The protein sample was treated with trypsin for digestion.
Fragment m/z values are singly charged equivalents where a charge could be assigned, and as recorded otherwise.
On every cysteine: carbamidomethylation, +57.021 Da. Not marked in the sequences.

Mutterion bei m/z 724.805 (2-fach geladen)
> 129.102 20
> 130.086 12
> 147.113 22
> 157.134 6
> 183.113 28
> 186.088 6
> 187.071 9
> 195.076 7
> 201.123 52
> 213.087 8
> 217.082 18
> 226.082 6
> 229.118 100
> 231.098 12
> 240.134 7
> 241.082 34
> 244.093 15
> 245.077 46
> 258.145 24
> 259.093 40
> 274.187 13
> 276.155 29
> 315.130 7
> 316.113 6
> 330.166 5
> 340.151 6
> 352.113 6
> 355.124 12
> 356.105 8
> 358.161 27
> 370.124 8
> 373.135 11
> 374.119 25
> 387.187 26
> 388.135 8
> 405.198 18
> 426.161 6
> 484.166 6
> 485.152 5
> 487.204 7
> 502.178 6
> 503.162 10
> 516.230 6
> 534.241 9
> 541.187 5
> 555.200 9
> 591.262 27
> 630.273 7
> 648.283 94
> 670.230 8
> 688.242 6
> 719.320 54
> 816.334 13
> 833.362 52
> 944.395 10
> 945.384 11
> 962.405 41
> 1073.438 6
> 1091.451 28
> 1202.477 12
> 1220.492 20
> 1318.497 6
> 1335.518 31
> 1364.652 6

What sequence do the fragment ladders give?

Neutral precursor mass: 1447.595 Da, from m/z 724.805 at charge 2+.

The y ions, taken from the C-terminus, build up from water plus a proton (19.018):
y1 147.113: +128.095 = K
y2 276.155: +129.042 = E
y3 405.198: +129.043 = E
y4 534.241: +129.043 = E
y5 591.262: +57.021 = G
y6 648.283: +57.021 = G
y7 719.320: +71.037 = A
y8 833.362: +114.042 = N
y9 962.405: +129.043 = E
y10 1091.451: +129.046 = E
y11 1220.492: +129.041 = E
y12 1335.518: +115.026 = D
Mass difference, last y ion to MH+: 113.08 = L/I

Here is the b series, read from the N-terminus and starting from a proton (1.007):
b2 229.118: +228.111 = possibly D + L/I, or E + V, or M + P
b3 358.161: +129.043 = E
b4 487.204: +129.043 = E

IDEEENAGGEEEK, calculated mass 1447.595 Da, is the peptide that was matched. These steps cannot tell L from I.

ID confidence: 99%
Fragment matches:
y1 147.113
y2 276.155
y3 405.198
y4 534.241
y5 591.262
y6 648.283
y7 719.320
y8 833.362
y9 962.405
y10 1091.451
y11 1220.492
y12 1335.518
b2 229.118
b3 358.161
b4 487.204
y1-H2O 129.102
y1-NH3 130.086
y2-H2O 258.145
y3-H2O 387.187
y4-H2O 516.230
y6-H2O 630.273
y8-NH3 816.334
y9-H2O 944.395
y9-NH3 945.384
y10-H2O 1073.438
y11-H2O 1202.477
y12-NH3 1318.497
b3-H2O 340.151
a2 201.123
a3 330.166
internal-NA 186.088
internal-GE 187.071
internal-DE-CO 217.082
internal-EN-H2O 226.082
internal-EE-CO 231.098
internal-EE-H2O 241.082
internal-EN 244.093
internal-DE 245.077
internal-EE 259.093
internal-ENA 315.130
internal-GEE 316.113
internal-EEN-H2O 355.124
internal-EEE-H2O 370.124
internal-EEN 373.135
internal-DEE 374.119
internal-EEE 388.135
internal-EEEN 502.178
internal-DEEE 503.162